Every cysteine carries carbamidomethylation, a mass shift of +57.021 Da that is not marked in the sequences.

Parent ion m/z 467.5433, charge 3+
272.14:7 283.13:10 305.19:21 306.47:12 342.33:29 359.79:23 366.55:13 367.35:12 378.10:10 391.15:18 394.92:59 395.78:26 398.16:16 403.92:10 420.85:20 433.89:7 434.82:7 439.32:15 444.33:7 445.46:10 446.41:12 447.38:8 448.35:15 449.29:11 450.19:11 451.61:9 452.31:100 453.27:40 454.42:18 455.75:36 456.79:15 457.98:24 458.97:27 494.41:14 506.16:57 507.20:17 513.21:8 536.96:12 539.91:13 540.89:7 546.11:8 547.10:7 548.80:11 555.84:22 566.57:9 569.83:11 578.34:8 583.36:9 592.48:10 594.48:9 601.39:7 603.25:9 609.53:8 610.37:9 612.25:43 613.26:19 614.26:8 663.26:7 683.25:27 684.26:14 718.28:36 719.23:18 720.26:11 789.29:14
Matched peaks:
305.19 → y3
452.31 → y4
612.25 → y5
683.25 → y6
342.33 → y6²⁺
448.35 → y8²⁺
391.15 → b3
506.16 → b4
603.25 → b5
718.28 → b6
359.79 → b6²⁺
789.29 → b7
394.92 → b7²⁺
548.80 → b9²⁺
592.48 → b10²⁺
453.27 → y4 M+1
507.20 → b4 M+1
613.26 → y5 M+1
684.26 → y6 M+1
719.23 → b6 M+1
Best candidate: YQVDPDACFSAK
Confidence: very strong
Other possibilities: none in contention
Modifications: only the fixed ones
Monoisotopic mass: 1399.6078 Da
Precursor error: +0.2 ppm
Explained intensity: 52%
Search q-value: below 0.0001
Protein's organism: Mus musculus
Neutral mass: 1399.608 Da

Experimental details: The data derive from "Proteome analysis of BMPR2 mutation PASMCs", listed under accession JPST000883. Sample source (organism): Mus musculus. Recorded for this sample: material: pulmonary artery smooth muscle cells; genotype: BMPR2 mutant, PERK conditional knockout; treatment: hypoxia. Proteolytic enzyme: trypsin. Mass spectrometer: Orbitrap Fusion ETD. Expect fragment mass errors of up to 0.5 m/z.